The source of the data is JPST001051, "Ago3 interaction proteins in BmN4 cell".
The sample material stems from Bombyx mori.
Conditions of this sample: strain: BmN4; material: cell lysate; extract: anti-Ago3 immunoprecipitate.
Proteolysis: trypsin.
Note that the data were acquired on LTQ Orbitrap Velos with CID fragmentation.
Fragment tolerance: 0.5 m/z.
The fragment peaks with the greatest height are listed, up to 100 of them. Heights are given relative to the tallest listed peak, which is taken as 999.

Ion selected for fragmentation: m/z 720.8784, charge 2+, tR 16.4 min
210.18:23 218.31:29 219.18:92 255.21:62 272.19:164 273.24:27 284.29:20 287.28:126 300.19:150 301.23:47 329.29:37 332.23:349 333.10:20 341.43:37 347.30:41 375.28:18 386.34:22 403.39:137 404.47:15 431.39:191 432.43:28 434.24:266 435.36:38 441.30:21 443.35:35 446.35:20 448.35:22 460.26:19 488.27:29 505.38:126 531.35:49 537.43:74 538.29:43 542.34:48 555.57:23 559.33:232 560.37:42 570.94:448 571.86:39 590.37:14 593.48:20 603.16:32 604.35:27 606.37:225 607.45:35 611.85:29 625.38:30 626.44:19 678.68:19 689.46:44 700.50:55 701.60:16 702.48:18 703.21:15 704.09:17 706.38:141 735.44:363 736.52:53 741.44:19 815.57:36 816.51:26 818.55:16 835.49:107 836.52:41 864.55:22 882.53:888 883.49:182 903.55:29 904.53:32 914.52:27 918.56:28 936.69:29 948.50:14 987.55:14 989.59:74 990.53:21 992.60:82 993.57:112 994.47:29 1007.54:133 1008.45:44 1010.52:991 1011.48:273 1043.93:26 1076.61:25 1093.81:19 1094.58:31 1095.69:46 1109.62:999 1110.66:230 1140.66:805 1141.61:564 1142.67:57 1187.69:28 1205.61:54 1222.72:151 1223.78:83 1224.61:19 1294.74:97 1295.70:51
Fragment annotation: 1109.62 -> y10 | 1010.52 -> y9 | 882.53 -> y8 | 735.44 -> y7 | 332.23 -> b3 | 1011.48 -> y9 iso1 | 434.24 -> y4 | 559.33 -> b5 | 1110.66 -> y10 iso1 | 606.37 -> y6 | 431.39 -> b4 | 883.49 -> y8 iso1 | 1222.72 -> y11 | 706.38 -> b6 | 403.39 -> a4 | 1007.54 -> b9 | 505.38 -> y5 | 993.57 -> y9-NH3 | 835.49 -> b7 | 1294.74 -> b12 | 219.18 -> b2 | 1223.78 -> y11 iso1 | 992.60 -> y9-H2O | 989.59 -> b9-H2O | 736.52 -> y7 iso1 | 1295.70 -> b12 iso1 | 531.35 -> a5 | 542.34 -> b5-NH3 | 1008.45 -> b9 iso1 | 689.46 -> b6-NH3 | 560.37 -> b5 iso1 | 347.30 -> y3 | 836.52 -> b7 iso1 | 435.36 -> y4 iso1 | 329.29 -> y3-H2O | 607.45 -> y6 iso1 | 1094.58 -> b10 | 488.27 -> y5-NH3 | 994.47 -> y9-NH3 iso1 | 611.85 -> y11²⁺ | 218.31 -> y2 | 918.56 -> b8-H2O | 432.43 -> b4 iso1 | 1076.61 -> b10-H2O | 864.55 -> y8-H2O
Candidates, best first:
1. FAIVQFETASEAK (confidence 0.99)
Mods: none; Residues the ladder does not order: F1-A2